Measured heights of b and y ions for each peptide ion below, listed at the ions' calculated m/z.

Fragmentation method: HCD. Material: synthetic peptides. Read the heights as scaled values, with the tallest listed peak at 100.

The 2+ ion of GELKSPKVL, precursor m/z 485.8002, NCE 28
> 132.102  10 [y1]
> 187.071  32 [b2]
> 231.170  34 [y2]
> 300.155  9 [b3]
> 336.226  7 [y6^2+]
> 359.265  5 [y3]
> 370.719  10 [b7^2+]
> 392.768  38 [y7^2+]
> 420.253  100 [b8^2+]
> 428.250  13 [b4]
> 456.318  12 [y4]
> 515.282  31 [b5]
> 543.350  29 [y5]
> 612.335  6 [b6]
> 671.445  22 [y6]
> 740.430  42 [b7]
> 784.529  14 [y7]
> 839.499  8 [b8]

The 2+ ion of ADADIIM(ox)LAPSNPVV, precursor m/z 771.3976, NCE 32
> 118.086  2 [y1]
> 187.071  19 [b2]
> 217.155  12 [y2]
> 258.108  11 [b3]
> 314.207  100 [y3]
> 373.135  60 [b4]
> 428.250  14 [y4]
> 486.219  53 [b5]
> 599.304  28 [b6]
> 612.335  83 [y6]
> 683.372  37 [y7]
> 746.339  47 [b7]
> 796.456  4 [y8]
> 859.423  54 [b8]
> 930.460  96 [b9]
> 1114.545  5 [b11]
> 1228.588  26 [b12]

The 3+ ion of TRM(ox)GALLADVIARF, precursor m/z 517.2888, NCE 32
> 166.086  5 [y1]
> 253.658  2 [y4^2+]
> 258.156  2 [b2]
> 267.129  6 [b5^2+]
> 303.192  3 [y5^2+]
> 322.187  6 [y2]
> 323.671  9 [b6^2+]
> 380.213  16 [b7^2+]
> 393.224  48 [y3]
> 415.731  6 [b8^2+]
> 462.213  1 [b4]
> 473.245  9 [b9^2+]
> 506.309  98 [y4]
> 533.250  26 [b5]
> 573.338  5 [y11^2+]
> 605.377  46 [y5]
> 646.334  100 [b6]
> 692.890  4 [b13^2+]
> 720.404  77 [y6]
> 759.418  30 [b7]
> 791.441  59 [y7]
> 830.455  6 [b8]
> 904.525  9 [y8]
> 945.482  28 [b9]
> 1044.551  5 [b10]

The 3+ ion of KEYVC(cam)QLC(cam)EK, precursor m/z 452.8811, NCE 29
> 147.113  30 [y1]
> 218.597  1 [y3^2+]
> 258.145  57 [b2]
> 275.139  5 [y4^2+]
> 276.155  22 [y2]
> 340.657  6 [b5^2+]
> 421.208  59 [b3]
> 436.186  100 [y3]
> 520.277  94 [b4]
> 549.270  93 [y4]
> 677.329  38 [y5]
> 680.307  21 [b5]
> 808.366  18 [b6]
> 837.359  13 [y6]

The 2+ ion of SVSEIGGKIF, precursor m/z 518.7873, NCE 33
> 166.086  26 [y1]
> 187.108  100 [b2]
> 274.140  18 [b3]
> 279.170  11 [y2]
> 317.700  8 [y6^2+]
> 403.182  22 [b4]
> 407.265  15 [y3]
> 464.287  16 [y4]
> 521.308  73 [y5]
> 634.392  55 [y6]
> 758.404  4 [b8]
> 763.435  11 [y7]
> 850.467  73 [y8]
> 871.488  14 [b9]

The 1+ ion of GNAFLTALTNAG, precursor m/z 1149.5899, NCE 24
> 243.109  3 [b3]
> 261.119  2 [y3]
> 362.167  5 [y4]
> 390.177  4 [b4]
> 475.251  8 [y5]
> 503.261  10 [b5]
> 546.288  13 [y6]
> 604.309  17 [b6]
> 647.336  26 [y7]
> 675.346  38 [b7]
> 760.420  20 [y8]
> 788.430  57 [b8]
> 889.478  42 [b9]
> 907.488  4 [y9]
> 978.525  3 [y10]
> 1003.521  15 [b10]
> 1074.558  100 [b11]

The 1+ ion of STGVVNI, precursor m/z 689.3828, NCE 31
> 132.102  2 [y1]
> 189.087  12 [b2]
> 246.108  43 [b3]
> 246.145  33 [y2]
> 345.177  100 [b4]
> 345.213  14 [y3]
> 444.245  29 [b5]
> 558.288  7 [b6]

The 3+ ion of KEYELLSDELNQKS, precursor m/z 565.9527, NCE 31
> 106.050  20 [y1]
> 234.145  19 [y2]
> 258.145  6 [b2]
> 295.169  3 [y5^2+]
> 332.171  1 [b5^2+]
> 362.203  10 [y3]
> 388.713  3 [b6^2+]
> 417.204  4 [y7^2+]
> 421.208  5 [b3]
> 432.229  5 [b7^2+]
> 476.246  33 [y4]
> 550.251  25 [b4]
> 589.330  27 [y5]
> 663.335  100 [b5]
> 718.373  21 [y6]
> 776.419  30 [b6]
> 833.400  17 [y7]
> 863.451  6 [b7]
> 920.432  35 [y8]
> 978.478  10 [b8]
> 1033.516  4 [y9]
> 1107.520  13 [b9]

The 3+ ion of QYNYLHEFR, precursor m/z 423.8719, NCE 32
> 175.119  17 [y1]
> 292.129  1 [b2]
> 294.648  82 [y4^2+]
> 322.187  55 [y2]
> 351.190  18 [y5^2+]
> 432.722  11 [y6^2+]
> 451.230  62 [y3]
> 489.743  8 [y7^2+]
> 571.275  7 [y8^2+]
> 588.289  100 [y4]
> 701.373  26 [y5]
> 864.436  6 [y6]
> 978.479  2 [y7]

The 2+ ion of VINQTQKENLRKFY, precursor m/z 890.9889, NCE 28
> 213.160  15 [b2]
> 327.203  12 [b3]
> 329.150  2 [y2]
> 455.261  7 [b4]
> 457.245  10 [y3]
> 556.309  9 [b5]
> 613.346  15 [y4]
> 662.870  4 [b11^2+]
> 663.862  8 [y10^2+]
> 684.367  4 [b6]
> 726.430  8 [y5]
> 726.918  35 [b12^2+]
> 727.891  14 [y11^2+]
> 784.913  100 [y12^2+]
> 800.452  47 [b13^2+]
> 812.462  2 [b7]
> 840.473  23 [y6]
> 841.455  34 [y13^2+]
> 941.505  10 [b8]
> 969.515  29 [y7]
> 1055.548  2 [b9]
> 1097.610  25 [y8]
> 1168.632  3 [b10]
> 1225.669  19 [y9]
> 1324.733  5 [b11]
> 1326.716  21 [y10]
> 1454.775  5 [y11]
> 1568.818  9 [y12]

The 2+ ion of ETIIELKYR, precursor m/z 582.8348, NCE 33
> 175.119  83 [y1]
> 231.098  21 [b2]
> 338.182  23 [y2]
> 344.182  17 [b3]
> 411.248  31 [y6^2+]
> 466.277  21 [y3]
> 467.790  13 [y7^2+]
> 518.313  6 [y8^2+]
> 579.361  42 [y4]
> 708.404  100 [y5]
> 821.488  81 [y6]
> 934.572  21 [y7]

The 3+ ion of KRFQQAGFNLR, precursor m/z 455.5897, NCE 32
> 175.119  12 [y1]
> 216.640  3 [b3^2+]
> 275.161  3 [y4^2+]
> 280.669  12 [b4^2+]
> 285.203  2 [b2]
> 288.203  7 [y2]
> 344.698  3 [b5^2+]
> 380.217  3 [b6^2+]
> 402.246  26 [y3]
> 432.272  2 [b3]
> 549.314  22 [y4]
> 560.330  13 [b4]
> 606.336  100 [y5]
> 618.833  9 [y10^2+]
> 677.373  44 [y6]
> 688.389  7 [b5]
> 759.426  1 [b6]
> 805.432  7 [y7]
> 816.448  2 [b7]

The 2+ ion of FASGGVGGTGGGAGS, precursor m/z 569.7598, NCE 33
> 106.050  68 [y1]
> 163.071  100 [y2]
> 219.113  55 [b2]
> 234.108  7 [y3]
> 306.145  12 [b3]
> 348.151  6 [y5]
> 363.166  3 [b4]
> 405.173  15 [y6]
> 420.188  11 [b5]
> 506.221  7 [y7]
> 519.256  17 [b6]
> 563.242  10 [y8]
> 576.278  8 [b7]
> 620.263  14 [y9]
> 719.332  3 [y10]
> 734.347  5 [b9]
> 905.411  18 [b12]
> 976.448  5 [b13]